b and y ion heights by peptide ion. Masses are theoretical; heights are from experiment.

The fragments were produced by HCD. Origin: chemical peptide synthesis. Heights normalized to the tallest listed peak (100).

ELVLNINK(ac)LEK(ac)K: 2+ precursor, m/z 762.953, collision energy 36
147.113; 8% = y1
243.134; 100% = b2
317.218; 41% = y2
342.202; 23% = b3
446.261; 21% = y3
559.345; 29% = y4
569.329; 4% = b5
729.451; 20% = y5
843.493; 42% = y6
956.578; 21% = y7
966.562; 4% = b8
1070.620; 36% = y8
1183.704; 22% = y9
1282.773; 6% = y10

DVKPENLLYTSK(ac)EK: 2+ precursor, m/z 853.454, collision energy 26
147.113; 4% = y1
215.103; 4% = b2
276.155; 4% = y2
343.198; 7% = b3
440.250; 2% = b4
446.261; 4% = y3
533.293; 8% = y4
569.293; 3% = b5
634.341; 13% = y5
682.359; 21% = y11++
746.406; 52% = y12++
780.401; 1% = b13++
795.940; 29% = y13++
797.404; 23% = y6
909.504; 3% = b8
910.488; 19% = y7
1023.572; 5% = y8
1072.567; 2% = b9
1137.615; 7% = y9
1173.615; 1% = b10
1260.647; 1% = b11
1266.658; 5% = y10
1363.710; 100% = y11
1491.805; 1% = y12
1559.795; 2% = b13

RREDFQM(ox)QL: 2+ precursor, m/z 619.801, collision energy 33
132.102; 6% = y1
260.160; 14% = y2
279.143; 37% = b4++
313.210; 29% = b2
352.677; 6% = b5++
407.196; 23% = y3
416.707; 34% = b6++
442.252; 6% = b3
490.224; 23% = b7++
535.254; 3% = y4
554.254; 26% = b8++
557.279; 100% = b4
682.323; 9% = y5
704.347; 11% = b5
832.406; 9% = b6

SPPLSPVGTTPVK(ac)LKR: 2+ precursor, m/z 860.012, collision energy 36
175.119; 12% = y1
185.092; 34% = b2
282.145; 22% = b3
395.229; 26% = b4
482.261; 4% = b5
619.385; 4% = y11++
782.525; 16% = y6
816.496; 14% = y15++
883.572; 5% = y7
1041.641; 27% = y9
1140.710; 5% = y10
1237.763; 100% = y11
1324.795; 36% = y12
1437.879; 10% = y13
1534.932; 36% = y14

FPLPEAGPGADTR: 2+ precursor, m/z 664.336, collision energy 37
175.119; 6% = y1
245.128; 56% = b2
276.167; 83% = y2
308.656; 2% = y6++
358.213; 8% = b3
391.194; 2% = y3
485.733; 24% = y10++
519.252; 1% = y5
542.275; 2% = y11++
616.305; 14% = y6
673.326; 22% = y7
744.363; 38% = y8
873.406; 16% = y9
970.459; 100% = y10
1052.505; 1% = b11
1083.543; 18% = y11
1180.596; 2% = y12

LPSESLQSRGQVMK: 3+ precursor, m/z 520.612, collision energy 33
147.113; 22% = y1
211.144; 7% = b2
278.153; 13% = y2
377.222; 4% = y3
514.251; 4% = b5
523.792; 4% = y9++
562.302; 4% = y5
567.308; 20% = y10++
592.307; 4% = b11++
631.830; 20% = y11++
675.346; 100% = y12++
723.872; 44% = y13++
805.435; 5% = y7
933.493; 5% = y8
1133.609; 4% = y10

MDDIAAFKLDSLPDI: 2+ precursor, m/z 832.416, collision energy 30
132.102; 1% = y1
247.075; 7% = b2
247.129; 9% = y2
344.182; 100% = y3
362.102; 36% = b3
457.266; 3% = y4
475.186; 4% = b4
546.223; 5% = b5
617.260; 6% = b6
764.328; 5% = b7
900.504; 4% = y8
1005.507; 3% = b9
1047.572; 5% = y9
1118.609; 4% = y10
1120.534; 3% = b10
1207.566; 4% = b11
1320.650; 7% = b12

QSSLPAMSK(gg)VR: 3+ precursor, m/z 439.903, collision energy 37
175.119; 81% = y1
216.098; 11% = b2
274.187; 19% = y2
303.130; 7% = b3
403.221; 15% = y6++
416.214; 19% = b4
451.747; 6% = y7++
513.267; 7% = b5
516.325; 20% = y3
584.304; 3% = b6
603.357; 100% = y4
734.398; 61% = y5
805.435; 35% = y6
902.488; 9% = y7

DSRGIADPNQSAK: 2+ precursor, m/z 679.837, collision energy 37
147.113; 10% = y1
218.150; 8% = y2
305.182; 11% = y3
358.172; 2% = b7++
359.167; 4% = b3
406.698; 2% = b8++
433.241; 3% = y4
463.720; 3% = b9++
527.749; 3% = b10++
529.273; 5% = b5
547.283; 3% = y5
571.265; 1% = b11++
600.310; 31% = b6
622.323; 11% = y12++
644.336; 36% = y6
715.337; 100% = b7
759.363; 1% = y7
812.390; 3% = b8
830.400; 2% = y8
926.433; 12% = b9
943.484; 1% = y9
1000.506; 2% = y10
1054.491; 3% = b10
1141.523; 2% = b11
1212.560; 2% = b12

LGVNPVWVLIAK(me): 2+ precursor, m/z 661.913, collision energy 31
161.128; 2% = y1
171.113; 8% = b2
232.166; 5% = y2
270.181; 14% = b3
345.250; 5% = y3
384.224; 14% = b4
458.334; 8% = y4
470.305; 25% = y8++
527.326; 8% = y9++
557.402; 13% = y5
580.345; 2% = b6
743.481; 36% = y6
842.550; 13% = y7
939.603; 100% = y8
1053.646; 31% = y9
1152.714; 2% = y10
1209.735; 6% = y11

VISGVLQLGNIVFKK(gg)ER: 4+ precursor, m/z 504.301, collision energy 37
175.119; 19% = y1
213.160; 28% = b2
300.192; 3% = b3
304.162; 9% = y2
337.701; 5% = y4++
357.213; 35% = b4
411.235; 13% = y5++
456.282; 38% = b5
460.769; 16% = y6++
517.311; 12% = y7++
546.299; 30% = y3
569.366; 9% = b6
602.844; 49% = y9++
659.385; 46% = y10++
674.394; 38% = y4
697.424; 4% = b7
723.415; 10% = y11++
779.957; 5% = y12++
821.463; 100% = y5
920.531; 69% = y6
1033.615; 12% = y7
1147.658; 4% = y8
1204.680; 15% = y9
1317.764; 4% = y10

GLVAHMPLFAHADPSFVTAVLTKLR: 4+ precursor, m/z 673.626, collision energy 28
171.113; 25% = b2
175.119; 25% = y1
270.181; 42% = b3
288.203; 25% = y2
315.719; 17% = y5++
341.218; 8% = b4
365.253; 25% = y6++
400.771; 17% = y7++
416.298; 17% = y3
451.295; 42% = y8++
478.277; 17% = b5
517.346; 100% = y4
552.314; 25% = y15+++
587.813; 17% = b11++
609.318; 33% = b6
623.332; 25% = b12++
630.430; 100% = y5
666.406; 42% = y12++
680.845; 50% = b13++
695.061; 25% = y19+++
723.919; 8% = y13++
729.498; 67% = y6
738.742; 25% = y20+++
759.438; 33% = y14++
772.888; 50% = b15++
784.428; 42% = y21+++
800.535; 42% = y7
808.107; 33% = y22+++
819.455; 17% = b8
827.967; 17% = y15++
846.422; 100% = b16++
895.956; 58% = b17++
981.998; 42% = b19++
1000.651; 17% = y9
1031.533; 17% = b20++
1037.560; 25% = b10
1042.089; 25% = y19++
1245.656; 8% = b12